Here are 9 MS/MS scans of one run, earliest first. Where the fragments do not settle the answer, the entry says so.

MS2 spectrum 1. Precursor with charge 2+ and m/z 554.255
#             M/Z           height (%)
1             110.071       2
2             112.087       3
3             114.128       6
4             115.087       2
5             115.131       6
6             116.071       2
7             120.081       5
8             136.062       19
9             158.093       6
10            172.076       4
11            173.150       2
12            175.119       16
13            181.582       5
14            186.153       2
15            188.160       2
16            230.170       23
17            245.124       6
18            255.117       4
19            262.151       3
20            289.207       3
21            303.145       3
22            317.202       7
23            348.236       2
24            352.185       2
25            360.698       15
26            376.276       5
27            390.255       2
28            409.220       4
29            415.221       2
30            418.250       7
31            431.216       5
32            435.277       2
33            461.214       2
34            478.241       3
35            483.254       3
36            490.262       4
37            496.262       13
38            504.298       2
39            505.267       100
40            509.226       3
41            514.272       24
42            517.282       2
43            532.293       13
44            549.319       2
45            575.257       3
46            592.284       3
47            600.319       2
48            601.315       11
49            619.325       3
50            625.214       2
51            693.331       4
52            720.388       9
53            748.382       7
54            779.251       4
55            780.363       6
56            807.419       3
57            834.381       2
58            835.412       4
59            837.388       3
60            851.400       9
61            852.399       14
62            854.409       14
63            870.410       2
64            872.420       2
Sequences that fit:
- (tmt)-STNS(ph)FSR, probability 0.99
Protein's organism: Plasmodium falciparum
Measured neutral mass: 1106.495 Da
Identified fragments:
m/z 112.087: imm R-NH3
m/z 120.081: imm F
m/z 158.093: y1-NH3+
m/z 175.119: y1+
m/z 230.170: whole tag
m/z 245.124: y2-NH3+
m/z 262.151: y2+
m/z 289.207: a1+
m/z 317.202: b1+
m/z 390.255: a2+
m/z 409.220: y3+
m/z 418.250: b2+
m/z 478.241: y4-H3PO4+
m/z 504.298: a3+
m/z 505.267: p-H3PO4++
m/z 532.293: b3+
m/z 592.284: y5-H3PO4+
m/z 601.315: b4-H3PO4+
m/z 693.331: y6-H3PO4+
m/z 748.382: b5-H3PO4+
m/z 835.412: b6-H3PO4+

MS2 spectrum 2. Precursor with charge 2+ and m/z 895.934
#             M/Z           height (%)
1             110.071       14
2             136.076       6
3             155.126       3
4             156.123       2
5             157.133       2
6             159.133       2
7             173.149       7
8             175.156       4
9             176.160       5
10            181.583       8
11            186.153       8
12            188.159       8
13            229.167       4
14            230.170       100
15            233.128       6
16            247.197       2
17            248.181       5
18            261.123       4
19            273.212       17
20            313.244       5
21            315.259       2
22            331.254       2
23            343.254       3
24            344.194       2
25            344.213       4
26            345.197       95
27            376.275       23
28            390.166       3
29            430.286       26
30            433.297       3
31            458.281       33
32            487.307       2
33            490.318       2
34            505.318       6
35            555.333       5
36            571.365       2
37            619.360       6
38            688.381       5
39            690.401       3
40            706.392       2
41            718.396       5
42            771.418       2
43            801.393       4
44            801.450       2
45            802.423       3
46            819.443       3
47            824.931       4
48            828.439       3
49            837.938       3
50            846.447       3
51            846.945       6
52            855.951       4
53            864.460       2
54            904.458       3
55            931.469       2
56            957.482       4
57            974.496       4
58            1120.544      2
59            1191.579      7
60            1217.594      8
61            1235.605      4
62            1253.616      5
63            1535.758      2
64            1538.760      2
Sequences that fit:
- (tmt)-DIPYEGT(ph)SNEK(tmt), probability 0.60
- (tmt)-DIPYEGTS(ph)NEK(tmt), probability 0.40
Protein's organism: Plasmodium falciparum
Measured neutral mass: 1789.853 Da
Identified fragments for the first candidate:
m/z 136.076: imm Y
m/z 230.170: whole tag
m/z 233.128: internal PY-CO
m/z 261.123: internal PY
m/z 345.197: b1+
m/z 376.275: y1+
m/z 390.166: internal PYE
m/z 430.286: a2+
m/z 458.281: b2+
m/z 487.307: y2-H2O+
m/z 505.318: y2+
m/z 555.333: b3+
m/z 619.360: y3+
m/z 688.381: y4-H2O+
m/z 690.401: a4+
m/z 706.392: y4+
m/z 718.396: b4+
m/z 846.447: y6-H3PO4+
m/z 846.945: p-H3PO4++
m/z 904.458: b6+
m/z 1235.605: y9-H3PO4+

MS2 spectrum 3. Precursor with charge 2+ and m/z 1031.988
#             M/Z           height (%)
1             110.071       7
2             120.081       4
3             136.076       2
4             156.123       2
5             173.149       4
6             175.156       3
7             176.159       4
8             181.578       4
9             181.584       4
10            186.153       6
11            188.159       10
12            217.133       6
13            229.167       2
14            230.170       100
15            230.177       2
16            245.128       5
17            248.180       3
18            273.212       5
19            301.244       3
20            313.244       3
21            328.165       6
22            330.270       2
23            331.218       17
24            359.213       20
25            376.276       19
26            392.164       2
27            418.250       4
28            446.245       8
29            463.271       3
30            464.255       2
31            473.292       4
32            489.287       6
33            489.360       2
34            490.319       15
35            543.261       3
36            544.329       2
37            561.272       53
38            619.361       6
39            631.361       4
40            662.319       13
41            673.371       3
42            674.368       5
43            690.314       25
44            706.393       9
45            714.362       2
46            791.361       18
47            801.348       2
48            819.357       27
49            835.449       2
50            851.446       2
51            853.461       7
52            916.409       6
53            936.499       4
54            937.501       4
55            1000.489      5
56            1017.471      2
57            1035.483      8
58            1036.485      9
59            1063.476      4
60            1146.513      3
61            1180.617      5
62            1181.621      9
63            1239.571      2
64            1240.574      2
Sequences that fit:
- (tmt)-ESDEEPFM(ox)FSENK(tmt), probability 0.99
Protein's organism: Plasmodium falciparum
Measured neutral mass: 2061.961 Da
Identified fragments:
m/z 120.081: imm F
m/z 217.133: internal PF-CO
m/z 230.170: whole tag
m/z 245.128: internal PF
m/z 331.218: a1+
m/z 359.213: b1+
m/z 376.276: y1+
m/z 392.164: internal PFM(ox)
m/z 418.250: a2+
m/z 446.245: b2+
m/z 473.292: y2-NH3+
m/z 490.319: y2+
m/z 543.261: b3-H2O+
m/z 561.272: b3+
m/z 619.361: y3+
m/z 662.319: a4+
m/z 690.314: b4+
m/z 706.393: y4+
m/z 791.361: a5+
m/z 801.348: b5-H2O+
m/z 819.357: b5+
m/z 835.449: y5-H2O+
m/z 853.461: y5+
m/z 916.409: b6+
m/z 936.499: y6-CH4SO+
m/z 937.501: y6-CH4SO+ isotope
m/z 1000.489: y6+
m/z 1035.483: a7+
m/z 1036.485: a7+ isotope
m/z 1063.476: b7+
m/z 1146.513: b8-CH4SO+
m/z 1180.617: y8-CH4SO+

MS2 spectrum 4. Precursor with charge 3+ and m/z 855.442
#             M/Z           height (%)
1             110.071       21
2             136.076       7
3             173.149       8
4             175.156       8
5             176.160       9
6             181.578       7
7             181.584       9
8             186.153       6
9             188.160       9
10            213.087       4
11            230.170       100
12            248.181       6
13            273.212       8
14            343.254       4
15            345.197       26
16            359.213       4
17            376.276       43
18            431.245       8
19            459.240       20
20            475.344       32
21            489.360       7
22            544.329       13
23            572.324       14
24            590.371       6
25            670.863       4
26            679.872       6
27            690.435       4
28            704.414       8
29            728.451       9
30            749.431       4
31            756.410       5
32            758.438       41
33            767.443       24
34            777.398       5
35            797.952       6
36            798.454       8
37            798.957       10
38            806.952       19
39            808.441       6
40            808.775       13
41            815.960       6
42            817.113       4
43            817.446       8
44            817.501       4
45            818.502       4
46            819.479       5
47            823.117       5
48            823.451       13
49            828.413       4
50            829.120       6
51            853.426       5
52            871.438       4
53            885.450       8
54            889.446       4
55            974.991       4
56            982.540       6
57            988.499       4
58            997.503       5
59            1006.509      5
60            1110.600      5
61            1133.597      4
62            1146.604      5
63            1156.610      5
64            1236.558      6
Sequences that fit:
- (tmt)-DNITTDK(tmt)EY(ph)EINDVK(tmt), probability 0.60
- (tmt)-DNITT(ph)DK(tmt)EYEINDVK(tmt), probability 0.20
- (tmt)-DNIT(ph)TDK(tmt)EYEINDVK(tmt), probability 0.20
Protein's organism: Plasmodium falciparum
Measured neutral mass: 2563.304 Da
Identified fragments for the first candidate:
m/z 136.076: imm Y
m/z 230.170: whole tag
m/z 345.197: b1+
m/z 376.276: y1+
m/z 431.245: a2+
m/z 459.240: b2+
m/z 475.344: y2+
m/z 544.329: a3+
m/z 572.324: b3+
m/z 590.371: y3+
m/z 704.414: y4+
m/z 756.410: b5-H2O+
m/z 817.501: y5+
m/z 871.438: b6-H2O+
m/z 889.446: b6+

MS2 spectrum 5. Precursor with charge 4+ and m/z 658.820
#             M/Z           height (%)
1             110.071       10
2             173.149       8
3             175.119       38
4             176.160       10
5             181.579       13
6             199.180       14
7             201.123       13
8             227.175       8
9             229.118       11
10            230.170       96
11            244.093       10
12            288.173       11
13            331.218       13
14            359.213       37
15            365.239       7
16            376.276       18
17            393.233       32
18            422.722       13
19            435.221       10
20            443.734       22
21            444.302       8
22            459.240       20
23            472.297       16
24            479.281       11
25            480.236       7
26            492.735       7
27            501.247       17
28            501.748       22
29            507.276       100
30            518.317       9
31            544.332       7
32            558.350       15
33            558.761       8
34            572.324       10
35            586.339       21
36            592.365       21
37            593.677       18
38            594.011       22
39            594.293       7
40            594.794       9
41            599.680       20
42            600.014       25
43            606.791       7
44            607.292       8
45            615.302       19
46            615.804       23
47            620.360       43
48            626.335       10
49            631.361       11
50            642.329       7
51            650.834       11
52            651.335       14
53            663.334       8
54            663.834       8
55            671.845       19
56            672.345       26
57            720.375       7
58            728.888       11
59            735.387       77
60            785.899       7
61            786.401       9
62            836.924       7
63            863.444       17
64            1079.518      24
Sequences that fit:
- (tmt)-YNLDQTDILLDDS(ph)NSERRR, probability 0.55
- (tmt)-YNLDQTDILLDDSNS(ph)ERRR, probability 0.40
Protein's organism: Plasmodium falciparum
Measured neutral mass: 2631.251 Da
Identified fragments for the first candidate:
m/z 175.119: y1+
m/z 199.180: internal IL-CO
m/z 201.123: internal LD-CO
m/z 227.175: internal IL
m/z 229.118: internal LD
m/z 230.170: whole tag
m/z 244.093: internal DQ
m/z 331.218: y2+
m/z 365.239: a1+
m/z 393.233: b1+
m/z 443.734: y7-H3PO4++
m/z 479.281: a2+
m/z 501.247: y8-H3PO4++
m/z 507.276: b2+
m/z 558.761: y9-H3PO4++
m/z 592.365: a3+
m/z 615.302: y10-H3PO4++
m/z 615.804: y10-H3PO4++ isotope
m/z 620.360: b3+
m/z 671.845: y11-H3PO4++
m/z 672.345: y11-H3PO4++ isotope
m/z 735.387: b4+
m/z 785.899: y13-H3PO4++
m/z 786.401: y13-H3PO4++ isotope
m/z 863.444: b5+
m/z 1079.518: b7+

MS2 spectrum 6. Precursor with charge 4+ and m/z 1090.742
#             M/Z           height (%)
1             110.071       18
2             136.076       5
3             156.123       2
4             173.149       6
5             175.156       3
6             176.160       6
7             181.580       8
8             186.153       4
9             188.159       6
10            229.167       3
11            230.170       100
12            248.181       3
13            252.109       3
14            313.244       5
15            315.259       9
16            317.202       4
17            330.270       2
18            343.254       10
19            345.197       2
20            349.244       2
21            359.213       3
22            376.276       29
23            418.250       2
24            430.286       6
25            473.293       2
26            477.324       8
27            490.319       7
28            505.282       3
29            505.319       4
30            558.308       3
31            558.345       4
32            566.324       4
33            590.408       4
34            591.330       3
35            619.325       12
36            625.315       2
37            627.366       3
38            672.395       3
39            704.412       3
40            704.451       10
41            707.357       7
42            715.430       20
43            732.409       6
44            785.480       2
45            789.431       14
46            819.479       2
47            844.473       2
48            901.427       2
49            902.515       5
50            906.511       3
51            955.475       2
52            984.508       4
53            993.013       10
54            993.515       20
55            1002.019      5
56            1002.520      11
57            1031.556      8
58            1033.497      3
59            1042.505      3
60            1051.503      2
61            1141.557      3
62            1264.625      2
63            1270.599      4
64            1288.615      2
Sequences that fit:
- (tmt)-STSNIGIELY(ph)DNEK(tmt)NSDDSC(cam)VHNEDS(ph)NNLTK(tmt), probability 0.20
- (tmt)-STSNIGIELYDNEK(tmt)NSDDS(ph)C(cam)VHNEDS(ph)NNLTK(tmt), probability 0.15
- (tmt)-STSNIGIELYDNEK(tmt)NS(ph)DDSC(cam)VHNEDS(ph)NNLTK(tmt), probability 0.15
- (tmt)-STSNIGIELYDNEK(tmt)NS(ph)DDS(ph)C(cam)VHNEDSNNLTK(tmt), probability 0.10
Measured neutral mass: 4358.939 Da
Identified fragments for the first candidate:
m/z 110.071: imm H
m/z 136.076: imm Y
m/z 230.170: whole tag
m/z 317.202: b1+
m/z 376.276: y1+
m/z 418.250: b2+
m/z 477.324: y2+
m/z 505.282: b3+
m/z 590.408: y3+
m/z 591.330: a4+
m/z 619.325: b4+
m/z 704.412: a5+
m/z 704.451: y4+
m/z 732.409: b5+
m/z 789.431: b6+
m/z 902.515: b7+
m/z 1031.556: b8+

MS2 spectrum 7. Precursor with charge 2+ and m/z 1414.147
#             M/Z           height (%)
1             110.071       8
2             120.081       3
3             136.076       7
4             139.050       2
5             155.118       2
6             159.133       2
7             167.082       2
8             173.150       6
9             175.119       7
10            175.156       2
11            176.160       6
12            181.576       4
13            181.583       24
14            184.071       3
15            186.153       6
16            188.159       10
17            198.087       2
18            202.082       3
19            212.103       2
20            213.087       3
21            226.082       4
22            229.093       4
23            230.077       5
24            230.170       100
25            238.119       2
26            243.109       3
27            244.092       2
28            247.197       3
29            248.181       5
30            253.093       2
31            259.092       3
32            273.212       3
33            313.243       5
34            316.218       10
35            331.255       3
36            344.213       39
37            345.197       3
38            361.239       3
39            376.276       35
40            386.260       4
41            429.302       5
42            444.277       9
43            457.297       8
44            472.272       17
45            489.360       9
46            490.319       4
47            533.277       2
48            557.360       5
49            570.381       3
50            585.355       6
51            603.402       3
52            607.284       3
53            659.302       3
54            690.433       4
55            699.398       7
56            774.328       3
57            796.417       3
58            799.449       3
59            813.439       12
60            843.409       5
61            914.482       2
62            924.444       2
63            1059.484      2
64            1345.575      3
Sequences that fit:
- (tmt)-NQINNPIYS(ph)C(cam)DNDS(ph)ISNIK(tmt), probability 0.45
- (tmt)-NQINNPIY(ph)SC(cam)DNDS(ph)ISNIK(tmt), probability 0.35
- (tmt)-NQINNPIY(ph)S(ph)C(cam)DNDSISNIK(tmt), probability 0.15
Protein's organism: Plasmodium falciparum
Measured neutral mass: 2826.279 Da
Identified fragments for the first candidate:
m/z 136.076: imm Y
m/z 230.170: whole tag
m/z 316.218: a1+
m/z 344.213: b1+
m/z 376.276: y1+
m/z 444.277: a2+
m/z 472.272: b2+
m/z 489.360: y2+
m/z 557.360: a3+
m/z 585.355: b3+
m/z 603.402: y3+
m/z 690.433: y4+
m/z 699.398: b4+
m/z 796.417: b5-NH3+
m/z 813.439: b5+

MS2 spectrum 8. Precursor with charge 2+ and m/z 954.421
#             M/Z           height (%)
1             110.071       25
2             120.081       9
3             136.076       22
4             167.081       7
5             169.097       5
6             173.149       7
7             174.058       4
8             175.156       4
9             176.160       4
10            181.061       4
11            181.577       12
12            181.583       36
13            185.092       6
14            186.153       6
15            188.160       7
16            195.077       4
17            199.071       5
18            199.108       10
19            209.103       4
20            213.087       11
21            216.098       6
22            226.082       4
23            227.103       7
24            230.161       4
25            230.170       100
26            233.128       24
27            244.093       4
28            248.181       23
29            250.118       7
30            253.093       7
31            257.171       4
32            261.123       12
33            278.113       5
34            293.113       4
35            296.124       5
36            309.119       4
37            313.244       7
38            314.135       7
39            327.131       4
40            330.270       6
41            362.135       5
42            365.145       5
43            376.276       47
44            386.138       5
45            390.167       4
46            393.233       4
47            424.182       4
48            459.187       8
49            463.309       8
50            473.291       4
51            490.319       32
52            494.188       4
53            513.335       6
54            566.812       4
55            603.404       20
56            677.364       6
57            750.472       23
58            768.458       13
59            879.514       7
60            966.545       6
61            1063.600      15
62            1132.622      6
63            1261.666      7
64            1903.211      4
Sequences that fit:
- (ac)-MDPYES(ph)PSEFLNK(tmt), probability 0.99
Protein's organism: Plasmodium falciparum
Measured neutral mass: 1906.827 Da
Identified fragments:
m/z 120.081: imm F
m/z 136.076: imm Y
m/z 174.058: b1+
m/z 230.170: whole tag
m/z 296.124: internal PSE-H2O
m/z 314.135: internal PSE
m/z 376.276: y1+
m/z 386.138: b3+
m/z 390.167: internal PYE
m/z 473.291: y2-NH3+
m/z 490.319: y2+
m/z 566.812: y8-H3PO4++
m/z 603.404: y3+
m/z 750.472: y4+
m/z 879.514: y5+
m/z 966.545: y6+
m/z 1063.600: y7+
m/z 1132.622: y8-H3PO4+
m/z 1261.666: y9-H3PO4+

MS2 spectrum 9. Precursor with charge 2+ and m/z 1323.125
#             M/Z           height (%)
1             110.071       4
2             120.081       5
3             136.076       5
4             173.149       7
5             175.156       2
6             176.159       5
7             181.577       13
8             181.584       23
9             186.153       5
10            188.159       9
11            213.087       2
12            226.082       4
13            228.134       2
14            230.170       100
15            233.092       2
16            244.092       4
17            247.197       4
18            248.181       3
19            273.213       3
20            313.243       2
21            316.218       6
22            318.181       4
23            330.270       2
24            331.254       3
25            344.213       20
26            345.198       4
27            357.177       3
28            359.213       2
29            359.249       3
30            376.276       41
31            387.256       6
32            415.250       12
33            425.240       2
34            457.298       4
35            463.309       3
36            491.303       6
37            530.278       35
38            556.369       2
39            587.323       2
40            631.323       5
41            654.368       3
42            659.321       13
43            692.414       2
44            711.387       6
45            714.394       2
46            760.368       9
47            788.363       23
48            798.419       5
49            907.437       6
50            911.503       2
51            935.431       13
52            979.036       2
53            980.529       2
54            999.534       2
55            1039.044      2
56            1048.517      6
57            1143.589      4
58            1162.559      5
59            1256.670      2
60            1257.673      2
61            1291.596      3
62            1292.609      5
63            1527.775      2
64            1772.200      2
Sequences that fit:
- (tmt)-NADEEFLNELYS(ph)LSGYDK(tmt), probability 0.99
Protein's organism: Plasmodium falciparum
Measured neutral mass: 2644.235 Da
Identified fragments:
m/z 120.081: imm F
m/z 136.076: imm Y
m/z 226.082: internal NE-H2O
m/z 228.134: internal LN
m/z 230.170: whole tag
m/z 244.092: internal NE
m/z 316.218: a1+
m/z 344.213: b1+
m/z 357.177: internal LNE
m/z 359.249: y1-NH3+
m/z 376.276: y1+
m/z 387.256: a2+
m/z 415.250: b2+
m/z 491.303: y2+
m/z 530.278: b3+
m/z 631.323: a4+
m/z 654.368: y3+
m/z 659.321: b4+
m/z 711.387: y4+
m/z 760.368: a5+
m/z 788.363: b5+
m/z 798.419: y5+
m/z 907.437: a6+
m/z 911.503: y6+
m/z 935.431: b6+
m/z 980.529: y7-H3PO4+
m/z 1048.517: b7+
m/z 1143.589: y8-H3PO4+
m/z 1162.559: b8+
m/z 1256.670: y9-H3PO4+
m/z 1257.673: y9-H3PO4+ isotope
m/z 1291.596: b9+

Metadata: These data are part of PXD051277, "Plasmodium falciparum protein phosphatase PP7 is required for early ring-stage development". Organism(s): Plasmodium falciparum 3D7. Saponin-lysed schizont pellets, urea lysis, LysC/trypsin digestion, TMT10plex labelling and pooling, SMOAC (TiO2 then Fe-NTA) phosphopeptide enrichment, basic reversed-phase fractionation; Orbitrap Eclipse with HCD MS2 or SPS-MS3 acquisition. The proteins had been digested by trypsin. The mass spectrometer used was Orbitrap Eclipse, with HCD as the fragmentation method.